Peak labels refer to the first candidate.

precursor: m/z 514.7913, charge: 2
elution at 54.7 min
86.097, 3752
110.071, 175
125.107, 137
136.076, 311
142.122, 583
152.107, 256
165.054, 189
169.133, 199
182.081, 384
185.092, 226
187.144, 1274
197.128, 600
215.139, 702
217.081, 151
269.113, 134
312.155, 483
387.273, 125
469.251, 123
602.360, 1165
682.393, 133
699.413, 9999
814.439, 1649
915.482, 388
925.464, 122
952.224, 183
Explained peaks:
y3 +RLV: 387.273
y5 +SQ: 602.360
y6 +P: 699.413
y7 +D: 814.439
y8 +T: 915.482
b2 +LT: 215.139
y6-17: 682.393
b2-18: 197.128
b3-18: 312.155
a2: 187.144
PS internal: 185.092
TD internal: 217.081
PSQR internal: 469.251
imm L/I: 86.097
Proposed sequence: LTDPSQRLV [99%]
Calculated monoisotopic mass: 1027.5662 Da; Mass error: +1.8 ppm; From protein: Catenin beta-1 (CTNNB1, P35222); Position in protein: 370-378; Residues whose order the peaks leave open: S5-Q6, R7-V9

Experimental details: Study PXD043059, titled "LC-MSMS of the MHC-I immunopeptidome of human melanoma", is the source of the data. Material from Homo sapiens was analysed. Sample conditions: extract: MHC class I immunoprecipitated peptides. The samples were not digested with a protease. Spectra from orbitrap.